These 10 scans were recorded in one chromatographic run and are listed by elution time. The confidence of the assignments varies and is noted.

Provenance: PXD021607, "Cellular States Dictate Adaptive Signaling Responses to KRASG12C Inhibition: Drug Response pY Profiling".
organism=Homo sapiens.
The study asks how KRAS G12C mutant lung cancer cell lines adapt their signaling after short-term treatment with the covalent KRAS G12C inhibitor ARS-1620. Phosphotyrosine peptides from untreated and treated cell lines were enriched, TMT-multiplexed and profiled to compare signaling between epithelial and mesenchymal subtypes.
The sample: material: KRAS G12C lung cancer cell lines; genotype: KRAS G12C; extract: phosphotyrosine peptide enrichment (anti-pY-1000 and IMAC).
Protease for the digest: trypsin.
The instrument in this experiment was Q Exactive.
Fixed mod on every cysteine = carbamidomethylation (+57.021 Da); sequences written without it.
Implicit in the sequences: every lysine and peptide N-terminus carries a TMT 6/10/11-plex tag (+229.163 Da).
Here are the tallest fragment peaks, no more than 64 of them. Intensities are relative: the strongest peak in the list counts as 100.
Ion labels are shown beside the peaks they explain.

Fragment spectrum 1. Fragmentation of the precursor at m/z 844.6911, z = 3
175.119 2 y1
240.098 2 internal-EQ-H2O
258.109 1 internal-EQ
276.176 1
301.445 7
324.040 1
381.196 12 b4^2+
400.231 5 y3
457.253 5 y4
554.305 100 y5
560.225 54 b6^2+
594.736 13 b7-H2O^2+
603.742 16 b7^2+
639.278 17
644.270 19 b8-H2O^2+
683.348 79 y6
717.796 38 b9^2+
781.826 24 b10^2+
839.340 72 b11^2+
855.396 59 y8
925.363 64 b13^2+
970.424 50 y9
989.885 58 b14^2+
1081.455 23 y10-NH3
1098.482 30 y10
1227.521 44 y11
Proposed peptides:
#1 MREDY(+79.97)DSVEQDGDEPGPQR - 99%
Intensity explained: 97%

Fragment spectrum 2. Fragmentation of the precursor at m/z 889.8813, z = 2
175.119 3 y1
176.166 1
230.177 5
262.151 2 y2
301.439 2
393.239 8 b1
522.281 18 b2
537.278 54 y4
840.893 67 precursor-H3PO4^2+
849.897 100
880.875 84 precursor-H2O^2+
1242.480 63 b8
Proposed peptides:
#1 YESSSY(+79.97)TDQFSR - 70%
#2 YES(+79.97)SSYTDQFSR - 5%
#3 YESS(+79.97)SYTDQFSR - 5%
#4 something else - 20%
The fragments leave the site open.

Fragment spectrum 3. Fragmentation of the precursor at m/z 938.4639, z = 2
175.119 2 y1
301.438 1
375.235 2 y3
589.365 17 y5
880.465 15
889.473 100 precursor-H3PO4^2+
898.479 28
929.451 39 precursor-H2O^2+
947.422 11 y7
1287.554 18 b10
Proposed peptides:
#1 GGVGSRADY(+79.97)DTLSLR - 90%
Intensity explained: 81%

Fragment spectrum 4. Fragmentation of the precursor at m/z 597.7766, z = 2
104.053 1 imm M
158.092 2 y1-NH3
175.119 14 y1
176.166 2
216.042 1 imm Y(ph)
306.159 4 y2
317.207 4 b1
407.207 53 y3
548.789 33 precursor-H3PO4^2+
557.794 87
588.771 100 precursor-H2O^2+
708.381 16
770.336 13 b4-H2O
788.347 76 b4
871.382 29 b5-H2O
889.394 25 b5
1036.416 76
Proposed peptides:
#1 SIY(+79.97)DTMR - 98%
Intensity explained: 66%

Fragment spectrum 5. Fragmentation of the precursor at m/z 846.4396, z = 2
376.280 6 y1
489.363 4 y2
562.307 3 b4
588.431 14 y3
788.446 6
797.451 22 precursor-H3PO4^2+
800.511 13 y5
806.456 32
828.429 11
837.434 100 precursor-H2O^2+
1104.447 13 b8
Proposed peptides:
#1 SSGTSY(+79.97)PDVLK - 90%
#2 SSGTS(+79.97)YPDVLK - 10%
The fragments leave the site open.
Intensity explained: 78%

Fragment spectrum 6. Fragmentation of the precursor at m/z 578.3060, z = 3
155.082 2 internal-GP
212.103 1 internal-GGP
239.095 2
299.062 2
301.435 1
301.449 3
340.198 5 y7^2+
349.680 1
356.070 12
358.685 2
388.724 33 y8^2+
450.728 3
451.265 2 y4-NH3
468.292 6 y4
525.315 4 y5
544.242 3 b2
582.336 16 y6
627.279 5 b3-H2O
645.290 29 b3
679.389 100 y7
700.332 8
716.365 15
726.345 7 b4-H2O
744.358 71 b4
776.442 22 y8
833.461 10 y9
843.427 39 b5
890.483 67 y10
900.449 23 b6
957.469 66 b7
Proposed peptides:
#1 AY(+79.97)TVVGGPPGGPPVR - 98%
Intensity explained: 91%

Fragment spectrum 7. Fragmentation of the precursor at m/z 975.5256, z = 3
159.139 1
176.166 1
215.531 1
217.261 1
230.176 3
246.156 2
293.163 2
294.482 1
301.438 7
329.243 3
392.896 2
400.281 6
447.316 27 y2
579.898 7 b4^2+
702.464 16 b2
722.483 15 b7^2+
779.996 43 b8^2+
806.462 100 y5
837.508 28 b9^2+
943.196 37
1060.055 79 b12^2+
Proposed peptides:
#1 KDKVTIADDY(+79.97)SDPFDAK - 90%
Intensity explained: 82%

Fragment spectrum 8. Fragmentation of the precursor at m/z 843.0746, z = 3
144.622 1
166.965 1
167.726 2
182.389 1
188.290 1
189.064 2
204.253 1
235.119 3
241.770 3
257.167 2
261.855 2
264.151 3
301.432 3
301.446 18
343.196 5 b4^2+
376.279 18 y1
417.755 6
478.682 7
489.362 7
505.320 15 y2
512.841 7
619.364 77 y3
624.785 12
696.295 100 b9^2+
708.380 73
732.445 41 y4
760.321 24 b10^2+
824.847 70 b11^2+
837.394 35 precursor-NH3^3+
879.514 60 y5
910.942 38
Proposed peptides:
#1 SPRDY(+79.97)SNFDQEFLNEK - 95%
Intensity explained: 70%

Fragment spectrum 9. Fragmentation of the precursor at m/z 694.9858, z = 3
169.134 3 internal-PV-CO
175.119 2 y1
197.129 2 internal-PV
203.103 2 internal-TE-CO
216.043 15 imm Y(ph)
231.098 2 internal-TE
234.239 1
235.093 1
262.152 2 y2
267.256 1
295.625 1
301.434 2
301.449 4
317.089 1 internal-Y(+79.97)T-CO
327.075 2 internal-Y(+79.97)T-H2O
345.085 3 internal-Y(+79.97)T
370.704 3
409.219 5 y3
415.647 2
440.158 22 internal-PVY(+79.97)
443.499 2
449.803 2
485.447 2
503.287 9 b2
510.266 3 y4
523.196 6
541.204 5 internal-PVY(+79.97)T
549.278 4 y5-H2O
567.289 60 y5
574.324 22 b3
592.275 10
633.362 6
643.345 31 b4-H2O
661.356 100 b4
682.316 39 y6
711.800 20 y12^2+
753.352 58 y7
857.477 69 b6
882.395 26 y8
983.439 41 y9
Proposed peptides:
#1 SWASPVY(+79.97)TEADGTFSR - 95%
Intensity explained: 93%

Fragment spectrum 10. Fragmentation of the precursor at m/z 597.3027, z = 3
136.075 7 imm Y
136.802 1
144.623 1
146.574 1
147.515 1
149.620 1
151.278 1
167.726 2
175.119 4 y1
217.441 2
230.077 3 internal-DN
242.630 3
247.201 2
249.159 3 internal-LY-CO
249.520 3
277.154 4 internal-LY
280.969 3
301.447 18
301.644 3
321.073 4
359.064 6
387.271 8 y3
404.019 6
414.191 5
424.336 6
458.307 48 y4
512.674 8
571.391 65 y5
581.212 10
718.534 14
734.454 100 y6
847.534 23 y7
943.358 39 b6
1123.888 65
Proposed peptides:
#1 TS(+79.97)SEDNLYLAVLR - 40%
#2 TSS(+79.97)EDNLYLAVLR - 35%
#3 T(+79.97)SSEDNLYLAVLR - 20%
The fragments leave the site open.